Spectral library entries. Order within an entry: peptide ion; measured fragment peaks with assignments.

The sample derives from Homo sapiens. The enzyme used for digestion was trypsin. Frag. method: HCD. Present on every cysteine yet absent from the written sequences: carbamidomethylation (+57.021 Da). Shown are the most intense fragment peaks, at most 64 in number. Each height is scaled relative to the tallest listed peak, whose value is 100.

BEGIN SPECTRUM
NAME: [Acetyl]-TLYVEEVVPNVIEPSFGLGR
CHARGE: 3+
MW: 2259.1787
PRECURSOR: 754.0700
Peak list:
102.055/27.81 imm. E
110.071/30.10
120.081/73.93 imm. F
129.102/26.42
130.086/22.57
136.076/50.59 imm. Y
147.114/16.69
158.093/7.62 y1-NH3
159.091/31.98
175.119/24.10 y1
186.089/9.50
201.088/7.40
201.123/20.03
211.144/10.02
212.103/55.57
221.128/20.39
227.102/6.56
229.155/28.20 a2
231.114/65.19
239.139/11.22 b2-H2O
249.124/70.80
257.150/44.14 b2
258.145/8.11
259.108/10.71
277.119/7.70
311.171/32.74 VPN internal
358.162/21.62 VEE internal
363.187/32.79
373.151/49.07
407.269/8.45
420.214/30.91 b3
444.185/7.95
519.283/7.46 b4
549.312/6.03 y5
550.322/6.24
579.993/7.10
585.290/6.29
587.281/21.34
631.306/7.87
636.344/9.29 y6
648.325/6.27 b5
716.847/12.10
718.835/33.89
720.822/26.49
723.385/7.31
733.399/100.00 y7
734.861/29.57
736.851/26.03
739.263/7.69
749.427/19.18
765.377/6.09
777.366/23.72 b6
794.414/6.88
848.503/6.96
862.440/25.10 y8
907.571/6.14
965.460/6.79
973.370/8.40
975.523/32.45 y9
1036.490/21.11
1074.592/11.41 y10
1148.556/6.36
1285.694/11.57 y12
1647.621/6.09
END SPECTRUM
ID confidence: 0.99

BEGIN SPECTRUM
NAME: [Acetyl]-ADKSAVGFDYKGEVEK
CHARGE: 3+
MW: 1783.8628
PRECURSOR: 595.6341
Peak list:
120.082/13.50 imm. F
126.084/3.31
126.092/63.33
129.103/26.00 y1-H2O
130.087/3.39 y1-NH3
131.082/3.59 SA-CO internal
136.077/7.46 imm. Y
141.067/9.31 SA-H2O internal
143.119/10.46 AV-CO internal
147.114/20.08 y1
159.078/20.01 SA internal
171.114/7.21 AV internal
177.103/3.22
187.073/11.57 GE internal
213.124/7.27
239.097/20.23
240.136/10.70
241.094/9.80
256.005/3.23
258.146/20.20 y2-H2O
276.158/8.19 y2
280.016/9.10
284.011/25.63
286.140/15.36 GEV internal
287.009/12.84
299.064/11.98
301.062/9.92
311.173/7.42
313.028/7.21
315.170/3.39 KGE internal
329.185/10.10 a3
339.167/3.17 b3-H2O
355.072/51.76
357.070/100.00
357.178/27.32 b3
375.079/7.01
375.226/7.54 y3
408.189/3.55
417.038/6.74
420.999/5.85
426.202/9.55 b4-H2O
426.730/17.57 y7++
444.213/3.87 b4
454.976/22.74
465.955/6.79
496.995/6.69
515.252/3.81 b5
533.613/8.73
557.778/4.48 y9++
561.293/29.10 y5
586.290/39.09 y10++
589.627/3.42 prec-H2O+++
635.825/34.08 y11++
671.343/35.86 b7
689.386/11.16 y6
705.855/4.48 y13-H2O++
706.352/4.64 y13-NH3++
714.860/55.03 y13++
799.910/8.64
800.416/9.58
852.450/19.45 y7
967.479/23.67 y8
1114.552/7.36 y9
1171.573/33.91 y10
END SPECTRUM
ID confidence: 0.85
Could also be: ADK[Acetyl]SAVGFDYKGEVEK - 0.15